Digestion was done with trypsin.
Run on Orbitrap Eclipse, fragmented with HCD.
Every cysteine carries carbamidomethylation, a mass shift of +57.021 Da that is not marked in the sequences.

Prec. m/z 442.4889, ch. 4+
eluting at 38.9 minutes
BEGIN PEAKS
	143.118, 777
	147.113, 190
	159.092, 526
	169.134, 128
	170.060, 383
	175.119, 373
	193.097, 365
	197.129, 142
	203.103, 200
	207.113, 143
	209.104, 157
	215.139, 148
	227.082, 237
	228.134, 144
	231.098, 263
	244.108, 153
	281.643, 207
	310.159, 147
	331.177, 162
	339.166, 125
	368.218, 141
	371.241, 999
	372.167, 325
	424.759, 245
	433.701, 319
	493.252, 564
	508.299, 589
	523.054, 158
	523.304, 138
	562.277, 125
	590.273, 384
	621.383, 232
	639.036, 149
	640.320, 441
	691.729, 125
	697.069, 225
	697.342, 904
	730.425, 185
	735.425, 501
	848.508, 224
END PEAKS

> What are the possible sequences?
SFHAFVTEINLHPVR (high, 99%)

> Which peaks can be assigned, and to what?
175.12 y1
207.11 a2
368.22 y6 2+
371.24 y3
372.17 b3
424.76 y7 2+
508.30 y4
562.28 a5
590.27 b5
621.38 y5
735.43 y6
848.51 y7

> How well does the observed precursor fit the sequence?
Theoretical m/z 442.4889; mass error +0.1 ppm.